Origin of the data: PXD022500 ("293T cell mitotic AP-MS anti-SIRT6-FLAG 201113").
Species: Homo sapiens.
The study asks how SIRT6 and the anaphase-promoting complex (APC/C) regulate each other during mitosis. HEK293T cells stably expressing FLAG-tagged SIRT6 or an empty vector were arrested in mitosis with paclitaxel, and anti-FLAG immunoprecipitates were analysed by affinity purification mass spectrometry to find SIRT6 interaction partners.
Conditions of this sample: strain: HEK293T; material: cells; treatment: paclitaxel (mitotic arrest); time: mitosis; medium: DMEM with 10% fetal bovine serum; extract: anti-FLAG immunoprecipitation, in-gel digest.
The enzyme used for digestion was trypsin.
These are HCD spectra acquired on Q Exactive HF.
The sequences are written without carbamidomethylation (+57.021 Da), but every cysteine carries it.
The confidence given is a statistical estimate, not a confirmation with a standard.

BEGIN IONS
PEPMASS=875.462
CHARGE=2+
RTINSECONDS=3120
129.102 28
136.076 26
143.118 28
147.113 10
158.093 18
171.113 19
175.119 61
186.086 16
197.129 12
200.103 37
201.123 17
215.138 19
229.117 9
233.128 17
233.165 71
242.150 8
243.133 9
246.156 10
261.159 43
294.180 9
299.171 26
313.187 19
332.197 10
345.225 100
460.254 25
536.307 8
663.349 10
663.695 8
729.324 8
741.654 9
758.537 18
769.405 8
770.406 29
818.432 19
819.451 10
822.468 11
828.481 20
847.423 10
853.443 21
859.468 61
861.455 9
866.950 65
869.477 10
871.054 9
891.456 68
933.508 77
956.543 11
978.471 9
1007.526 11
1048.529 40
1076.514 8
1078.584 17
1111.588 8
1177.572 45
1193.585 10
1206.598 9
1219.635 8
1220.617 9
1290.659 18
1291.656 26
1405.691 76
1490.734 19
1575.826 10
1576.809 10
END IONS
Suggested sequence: NALLQLTDSQIADVAR and a sodium ion in place of a proton (+21.982 Da), position not fixed by the fragments
Chance of being right: 90%
Source protein: U5 small nuclear ribonucleoprotein 200 kDa helicase (SNRNP200, O75643) | Location: 1994-2009 | Organism: Homo sapiens
Peak assignments:
| m/z | ion |
|---|---|
| 175.12 | y1 +R |
| 246.16 | y2 +A |
| 345.23 | y3 +V |
| 460.25 | y4 +D |
| 859.47 | y8 |
| 818.43 | y15(2+) |
| 186.09 | b2 +NA |
| 299.17 | b3 +L |
| 891.46 | b8 |
| 978.47 | b9 +S |
| 1219.64 | b11 +QI |
| 1290.66 | b12 +A |
| 1405.69 | b13 +D |
| 1575.83 | b15 +VA |
| 1193.59 | y11-17 |
| 158.09 | a2 |
| 866.95 | parent-17(2+) |
| 143.12 | VA-28 internal |
| 171.11 | VA internal |
| 197.13 | LT-18 internal |
| 215.14 | LT internal |
| 242.15 | LQ internal |
| 313.19 | QIA internal |
| 1291.66 | b12 isotope |